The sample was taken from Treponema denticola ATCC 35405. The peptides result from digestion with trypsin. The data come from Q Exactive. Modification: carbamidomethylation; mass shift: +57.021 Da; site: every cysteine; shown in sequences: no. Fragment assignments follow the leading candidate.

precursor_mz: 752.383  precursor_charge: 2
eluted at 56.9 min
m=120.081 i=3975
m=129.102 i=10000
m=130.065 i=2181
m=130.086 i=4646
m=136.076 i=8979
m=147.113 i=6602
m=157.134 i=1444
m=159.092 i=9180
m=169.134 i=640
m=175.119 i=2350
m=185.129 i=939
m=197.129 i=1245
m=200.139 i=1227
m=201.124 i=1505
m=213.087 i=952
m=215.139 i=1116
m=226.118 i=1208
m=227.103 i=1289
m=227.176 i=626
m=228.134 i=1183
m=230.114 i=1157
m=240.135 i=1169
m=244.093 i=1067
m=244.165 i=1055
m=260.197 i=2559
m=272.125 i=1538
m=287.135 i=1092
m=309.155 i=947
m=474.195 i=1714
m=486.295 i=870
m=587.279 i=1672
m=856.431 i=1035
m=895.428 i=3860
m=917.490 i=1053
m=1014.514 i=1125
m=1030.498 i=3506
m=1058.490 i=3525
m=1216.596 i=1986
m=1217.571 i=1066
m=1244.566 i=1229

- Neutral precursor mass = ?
  The calculation (m/z − 1.00728) × 2 returns 1502.751 Da.

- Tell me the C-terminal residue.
  Lysine, symbol K.

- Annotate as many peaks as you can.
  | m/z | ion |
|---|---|
| 147.113 | y1 +K |
| 260.197 | y2 +I |
| 917.490 | y7 |
| 474.195 | b4 |
| 587.279 | b5 +I |
| 895.428 | b8 +PPN |
| 1058.490 | b9 +Y |
| 1244.566 | b10 +W |
| 129.102 | y1-18 |
| 130.086 | y1-17 |
| 1030.498 | a9 |
| 309.155 | int. PPN |
| 136.076 | imm. Y |
| 159.092 | imm. W |

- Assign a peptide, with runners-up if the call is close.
  SDDRIPPNYWIK
Estimated probability: 0.99

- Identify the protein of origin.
  HTH OST-type domain-containing protein (TDE_2536, Q73JX7), residues 219 to 230.